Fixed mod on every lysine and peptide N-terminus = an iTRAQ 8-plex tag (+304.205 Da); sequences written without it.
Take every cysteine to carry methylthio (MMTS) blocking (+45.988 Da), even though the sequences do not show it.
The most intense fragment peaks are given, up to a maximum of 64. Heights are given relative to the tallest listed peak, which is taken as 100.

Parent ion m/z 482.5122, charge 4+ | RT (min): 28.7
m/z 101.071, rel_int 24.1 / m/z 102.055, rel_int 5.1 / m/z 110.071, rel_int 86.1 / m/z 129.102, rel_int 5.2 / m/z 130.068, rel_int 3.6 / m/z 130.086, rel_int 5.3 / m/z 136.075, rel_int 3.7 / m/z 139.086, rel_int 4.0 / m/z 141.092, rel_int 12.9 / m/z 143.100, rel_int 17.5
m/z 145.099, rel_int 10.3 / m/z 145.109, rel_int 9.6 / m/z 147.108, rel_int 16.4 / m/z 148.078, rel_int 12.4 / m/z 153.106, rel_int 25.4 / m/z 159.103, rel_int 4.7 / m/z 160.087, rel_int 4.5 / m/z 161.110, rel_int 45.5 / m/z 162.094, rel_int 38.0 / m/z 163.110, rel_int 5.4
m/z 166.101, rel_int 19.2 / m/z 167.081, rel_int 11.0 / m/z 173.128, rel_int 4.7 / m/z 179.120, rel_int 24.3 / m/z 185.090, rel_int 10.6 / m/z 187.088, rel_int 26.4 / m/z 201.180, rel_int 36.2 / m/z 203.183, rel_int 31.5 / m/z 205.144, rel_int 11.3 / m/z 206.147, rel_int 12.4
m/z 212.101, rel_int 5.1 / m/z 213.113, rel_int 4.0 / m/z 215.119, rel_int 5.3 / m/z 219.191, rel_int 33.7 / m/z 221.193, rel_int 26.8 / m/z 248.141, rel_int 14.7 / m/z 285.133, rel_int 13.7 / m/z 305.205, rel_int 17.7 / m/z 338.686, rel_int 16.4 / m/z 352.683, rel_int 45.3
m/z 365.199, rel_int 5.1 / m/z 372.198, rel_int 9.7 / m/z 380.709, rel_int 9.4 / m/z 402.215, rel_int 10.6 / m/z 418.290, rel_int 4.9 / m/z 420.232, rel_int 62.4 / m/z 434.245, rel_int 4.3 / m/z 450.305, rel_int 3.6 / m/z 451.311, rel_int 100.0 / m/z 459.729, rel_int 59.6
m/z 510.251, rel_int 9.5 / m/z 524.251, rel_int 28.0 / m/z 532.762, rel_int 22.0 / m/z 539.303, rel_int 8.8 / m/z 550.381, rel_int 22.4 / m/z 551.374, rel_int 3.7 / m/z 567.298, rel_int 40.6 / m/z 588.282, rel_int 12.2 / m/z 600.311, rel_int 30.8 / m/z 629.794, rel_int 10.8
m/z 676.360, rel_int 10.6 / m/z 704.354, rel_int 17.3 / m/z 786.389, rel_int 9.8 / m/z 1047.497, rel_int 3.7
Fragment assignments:
101.071,Q immonium
102.055,E immonium
110.071,H immonium
285.133,internal FH
352.683,b3++
402.215,b4++
420.232,b1
451.311,y1
459.729,b5++
524.251,b6++
539.303,a2
550.381,y2
567.298,b2
588.282,b7++
629.794,b8-H2O++
676.360,a3
704.354,b3
1047.497,b6
ID: DFHVDEQTTVK (near certain)
Formula: C71[13C]14H135N21[15N]2O27
Theoretical neutral mass: 1926.0308 Da
Precursor mass error: -5.8 ppm
Matched intensity: 46%
Bonds covered: 9 of 10
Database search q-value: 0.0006
Protein match: Alpha-1-antiproteinase (SERPINA1, P34955)
Location: 229-239
Taxon: Bos taurus
Observed mass: 1926.020 Da
Order not shown by the fragments: none

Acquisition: Species: Trichinella pseudospiralis. Sample conditions: material: excretory-secretory products of muscle larvae; time: muscle larva stage; isolates mixed: USA, Australia, Russia (2 channels each). Proteins were digested with trypsin. The measurements were made on Q Exactive.